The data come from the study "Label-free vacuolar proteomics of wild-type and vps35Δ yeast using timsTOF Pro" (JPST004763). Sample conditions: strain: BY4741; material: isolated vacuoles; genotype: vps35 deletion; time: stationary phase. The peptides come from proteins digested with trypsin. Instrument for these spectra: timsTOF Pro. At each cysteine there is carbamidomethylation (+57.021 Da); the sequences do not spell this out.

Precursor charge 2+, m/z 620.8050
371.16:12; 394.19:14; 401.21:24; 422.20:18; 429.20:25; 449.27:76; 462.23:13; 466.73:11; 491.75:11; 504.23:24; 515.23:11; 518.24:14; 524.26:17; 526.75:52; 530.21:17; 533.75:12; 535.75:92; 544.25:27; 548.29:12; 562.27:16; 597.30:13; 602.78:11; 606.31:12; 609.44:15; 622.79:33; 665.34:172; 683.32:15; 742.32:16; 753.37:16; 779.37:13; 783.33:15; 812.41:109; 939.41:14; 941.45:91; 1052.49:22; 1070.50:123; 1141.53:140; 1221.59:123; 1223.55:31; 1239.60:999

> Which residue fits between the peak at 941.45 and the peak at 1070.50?
The observed gap, 129.05, agrees with the residue mass of glutamate (E), 129.04.

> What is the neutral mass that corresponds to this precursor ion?
Subtract 1.00728 from the m/z and multiply the result by 2: 1239.595 Da.

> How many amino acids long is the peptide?
Number of residues: 11.

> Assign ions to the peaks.
- 665.34: y6
- 1141.53: y10
- 1070.50: y9
- 812.41: y7
- 535.75: y9^2
- 941.45: y8
- 449.27: y4
- 526.75: y9-H2O^2
- 429.20: b4
- 1052.49: y9-H2O
- 562.27: y10-H2O^2
- 462.23: y8-H2O^2

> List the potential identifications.
  VAEEFSESSKK 99%

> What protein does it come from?
Vacuolar basic amino acid transporter 1 (VBA1, Q04301), residues 63 to 73.

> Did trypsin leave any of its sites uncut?
The number of missed sites is 1: after K10.

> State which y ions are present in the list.
y4, y6, y7, y8, y9 and y10.